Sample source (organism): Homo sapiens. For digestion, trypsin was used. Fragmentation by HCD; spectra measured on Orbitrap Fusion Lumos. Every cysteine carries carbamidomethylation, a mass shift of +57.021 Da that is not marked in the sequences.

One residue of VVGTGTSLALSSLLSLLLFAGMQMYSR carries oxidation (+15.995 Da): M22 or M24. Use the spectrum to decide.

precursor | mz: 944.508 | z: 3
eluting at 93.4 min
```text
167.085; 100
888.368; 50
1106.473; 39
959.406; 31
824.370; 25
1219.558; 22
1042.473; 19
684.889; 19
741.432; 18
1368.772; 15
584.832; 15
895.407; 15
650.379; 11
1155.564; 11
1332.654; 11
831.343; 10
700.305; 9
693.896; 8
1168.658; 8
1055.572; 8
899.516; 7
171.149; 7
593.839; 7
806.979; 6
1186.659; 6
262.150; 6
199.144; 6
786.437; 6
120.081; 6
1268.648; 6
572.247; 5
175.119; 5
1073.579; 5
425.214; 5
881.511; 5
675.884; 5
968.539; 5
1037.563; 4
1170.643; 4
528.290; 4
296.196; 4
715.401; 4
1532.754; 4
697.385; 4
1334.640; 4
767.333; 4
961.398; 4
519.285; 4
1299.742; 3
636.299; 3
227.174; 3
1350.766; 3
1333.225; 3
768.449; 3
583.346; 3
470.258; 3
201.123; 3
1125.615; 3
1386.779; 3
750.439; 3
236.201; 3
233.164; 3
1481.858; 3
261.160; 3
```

VVGTGTSLALSSLLSLLLFAGMQM[Oxidation]YSR, modified at M24. Take y4 at 572.247 and y5 at 700.305: this evidence fits M24 and not M22.

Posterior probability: 99%
What each peak is: 120.08 -> Imm-F, 171.15 -> a2, 175.12 -> y1, 199.14 -> b2, 201.12 -> internal SL, 227.17 -> internal LL, 233.16 -> internal LF-CO, 261.16 -> internal LF, 262.15 -> y2, 425.21 -> y3, 572.25 -> y4, 697.39 -> b8-H2O, 700.31 -> y5, 715.40 -> b8, 786.44 -> b9, 824.37 -> y7-CH4SO, 831.34 -> y6, 881.51 -> b10-H2O, 888.37 -> y7, 895.41 -> y8-CH4SO, 899.52 -> b10, 959.41 -> y8, 968.54 -> b11-H2O, 1042.47 -> y9-CH4SO, 1055.57 -> b12-H2O, 1073.58 -> b12, 1106.47 -> y9, 1155.56 -> y10-CH4SO, 1168.66 -> b13-H2O, 1186.66 -> b13, 1219.56 -> y10, 1268.65 -> y11-CH4SO, 1299.74 -> b14, 1332.65 -> y11, 1368.77 -> b15-H2O, 1386.78 -> b15, 1481.86 -> b16-H2O, 1532.75 -> y13